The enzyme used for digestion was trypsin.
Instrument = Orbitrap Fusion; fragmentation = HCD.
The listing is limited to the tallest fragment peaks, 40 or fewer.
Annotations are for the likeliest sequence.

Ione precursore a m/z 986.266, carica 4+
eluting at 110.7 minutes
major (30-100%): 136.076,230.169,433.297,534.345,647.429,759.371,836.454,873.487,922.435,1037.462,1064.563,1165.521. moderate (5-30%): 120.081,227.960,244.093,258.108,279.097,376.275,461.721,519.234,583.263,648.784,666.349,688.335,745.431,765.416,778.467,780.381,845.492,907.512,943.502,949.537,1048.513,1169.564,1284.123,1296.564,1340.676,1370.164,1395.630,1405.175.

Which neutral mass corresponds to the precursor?
Take the m/z, subtract 1.00728, multiply what remains by 4, and you get 3941.035 Da.

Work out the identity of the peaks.
136.076 = Imm-Y, 230.169 = whole tag, 244.093 = internal DQ, 279.097 = internal YD, 376.275 = y1, 433.297 = y2, 534.345 = y3, 647.429 = y4, 688.335 = b4, 759.371 = b5, 778.467 = y5, 907.512 = y6, 922.435 = b6, 1037.462 = b7, 1048.513 = b14(2+), 1165.521 = b8, 1169.564 = b16(2+), 1296.564 = b9, 1395.630 = b10, 1405.175 = b21(2+)

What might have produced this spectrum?
[+229.1629]-EVDDAYDQMVIDDK[+229.1629]NQIDTAALIEMLTGK[+229.1629], 99%

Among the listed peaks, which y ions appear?
y1, y2, y3, y4, y5 and y6.

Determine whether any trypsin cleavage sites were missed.
1, C-terminal to K14.